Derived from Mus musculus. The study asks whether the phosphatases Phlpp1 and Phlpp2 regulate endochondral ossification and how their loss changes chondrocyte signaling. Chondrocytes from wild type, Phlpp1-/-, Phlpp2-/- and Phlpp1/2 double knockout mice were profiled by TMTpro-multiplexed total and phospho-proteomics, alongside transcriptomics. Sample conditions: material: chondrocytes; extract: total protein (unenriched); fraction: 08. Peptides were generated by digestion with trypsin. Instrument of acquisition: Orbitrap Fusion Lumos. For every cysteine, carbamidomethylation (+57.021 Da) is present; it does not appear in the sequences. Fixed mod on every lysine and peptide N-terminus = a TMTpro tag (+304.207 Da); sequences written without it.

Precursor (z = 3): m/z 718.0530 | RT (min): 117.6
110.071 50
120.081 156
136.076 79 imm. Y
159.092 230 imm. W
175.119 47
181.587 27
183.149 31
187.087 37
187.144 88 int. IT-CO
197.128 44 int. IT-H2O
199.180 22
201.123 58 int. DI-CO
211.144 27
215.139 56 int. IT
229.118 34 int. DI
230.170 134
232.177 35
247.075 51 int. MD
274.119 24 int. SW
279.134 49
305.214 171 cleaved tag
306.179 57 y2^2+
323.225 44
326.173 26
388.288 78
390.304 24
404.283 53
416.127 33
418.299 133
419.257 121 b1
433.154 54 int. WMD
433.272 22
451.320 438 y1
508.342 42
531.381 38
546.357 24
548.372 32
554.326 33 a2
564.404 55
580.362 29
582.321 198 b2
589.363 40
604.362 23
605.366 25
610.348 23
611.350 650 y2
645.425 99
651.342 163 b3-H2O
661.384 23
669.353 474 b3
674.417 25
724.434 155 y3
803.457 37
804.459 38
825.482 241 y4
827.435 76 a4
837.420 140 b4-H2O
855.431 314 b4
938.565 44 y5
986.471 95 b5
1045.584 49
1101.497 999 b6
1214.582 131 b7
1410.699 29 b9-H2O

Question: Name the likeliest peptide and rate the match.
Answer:
#1 NYSWMDIITICK: very high, 99%

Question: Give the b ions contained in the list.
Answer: b1, b2, b3, b4, b5, b6 and b7.